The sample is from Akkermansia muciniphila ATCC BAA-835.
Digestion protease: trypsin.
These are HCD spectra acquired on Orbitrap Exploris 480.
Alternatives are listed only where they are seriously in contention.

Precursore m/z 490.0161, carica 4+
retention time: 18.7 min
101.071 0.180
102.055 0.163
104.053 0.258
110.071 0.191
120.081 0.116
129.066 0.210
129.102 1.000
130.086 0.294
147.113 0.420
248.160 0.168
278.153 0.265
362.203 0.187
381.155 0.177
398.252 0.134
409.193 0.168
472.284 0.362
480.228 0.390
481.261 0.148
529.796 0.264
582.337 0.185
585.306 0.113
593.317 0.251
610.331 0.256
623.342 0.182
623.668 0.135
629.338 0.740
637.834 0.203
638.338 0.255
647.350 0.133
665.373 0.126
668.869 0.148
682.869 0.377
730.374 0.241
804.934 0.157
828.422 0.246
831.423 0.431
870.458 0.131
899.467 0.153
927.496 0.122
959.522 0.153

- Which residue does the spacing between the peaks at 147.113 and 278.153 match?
  The match is methionine (M): gap 131.040, residue mass 131.040.

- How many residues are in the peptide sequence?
  18 residues.

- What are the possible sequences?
  AGIRPSTSEVKTHIAMMK, secure, 99%

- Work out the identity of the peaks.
    101.071 a2
  102.055 E immonium
  104.053 M immonium
  110.071 H immonium
  129.066 b2
  129.102 y1-H2O
  130.086 y1-NH3
  147.113 y1
  278.153 y2
  398.252 b4
  409.193 y3
  480.228 y4
  529.796 y9^2
  582.337 b6
  593.317 y5
  610.331 y16^3
  629.338 y17^3
  637.834 y11^2
  638.338 y11^2 M+1
  665.373 b7-H2O
  682.869 b13^2
  730.374 y6
  831.423 y7
  899.467 b9
  959.522 y8

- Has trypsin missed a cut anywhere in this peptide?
  Yes: after K11 (1 in all).